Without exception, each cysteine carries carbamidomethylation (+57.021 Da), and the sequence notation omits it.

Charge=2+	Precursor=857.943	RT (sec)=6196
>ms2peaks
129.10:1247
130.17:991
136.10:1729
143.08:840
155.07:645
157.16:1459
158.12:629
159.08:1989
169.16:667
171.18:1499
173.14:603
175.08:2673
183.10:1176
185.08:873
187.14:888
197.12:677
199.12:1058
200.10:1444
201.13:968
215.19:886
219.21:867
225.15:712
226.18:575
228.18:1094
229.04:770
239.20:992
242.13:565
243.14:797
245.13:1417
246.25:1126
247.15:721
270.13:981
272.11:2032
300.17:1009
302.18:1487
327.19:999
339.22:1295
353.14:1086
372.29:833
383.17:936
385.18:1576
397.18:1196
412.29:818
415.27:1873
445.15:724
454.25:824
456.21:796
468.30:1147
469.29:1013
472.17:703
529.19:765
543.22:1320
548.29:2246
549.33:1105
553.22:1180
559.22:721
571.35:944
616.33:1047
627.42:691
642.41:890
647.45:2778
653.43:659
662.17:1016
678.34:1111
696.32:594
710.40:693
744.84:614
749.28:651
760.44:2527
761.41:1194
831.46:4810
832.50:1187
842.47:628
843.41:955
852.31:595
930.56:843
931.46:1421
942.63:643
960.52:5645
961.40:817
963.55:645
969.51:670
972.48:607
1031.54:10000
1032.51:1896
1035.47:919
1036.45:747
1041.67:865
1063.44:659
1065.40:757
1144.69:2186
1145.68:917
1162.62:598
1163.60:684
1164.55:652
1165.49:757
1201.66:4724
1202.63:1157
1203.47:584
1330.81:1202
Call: LGVDEGLAEALVCAAAR (high, 99%)
Molecular formula: C72H123N21O25S; Theoretical neutral mass: 1713.8720 Da; Bonds covered: 12 of 16; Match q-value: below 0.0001; Source protein: NUDIX hydrolase (MSMEI_1017, I7FIX8); Residues: 76-92; Species: Mycolicibacterium smegmatis; Observed mass: 1713.871 Da; Residues whose order the peaks leave open: L1-G2, C13-A16
Peak identities: {"a2+": 143.08, "y1-H2O+": 157.16, "b2+": 171.18, "y1+": 175.08, "y2-H2O+": 228.18, "a3+": 242.13, "b3+": 270.13, "y3-NH3+": 300.17, "b4+": 385.18, "a6+": 543.22, "y5+": 548.29, "y5+ isotope": 549.33, "b6-H2O+": 553.22, "b6+": 571.35, "y6+": 647.45, "y7+": 760.44, "y7+ isotope": 761.41, "y8+": 831.46, "y8+ isotope": 832.50, "y9-H2O+": 942.63, "y9+": 960.52, "y9+ isotope": 961.40, "y10+": 1031.54, "y10+ isotope": 1032.51, "y11+": 1144.69, "y11+ isotope": 1145.68, "y12+": 1201.66, "y12+ isotope": 1202.63, "y13+": 1330.81}

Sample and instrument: Sample species: Mycolicibacterium smegmatis. Experimental condition: material: whole cells; medium: Middlebrook 7H9; time: mid-exponential phase (OD600 0.8); genotype: nagA deletion mutant. The digestion used trypsin. Data were collected on Orbitrap Fusion. Fragment masses are of low resolution, good to about 0.5 m/z.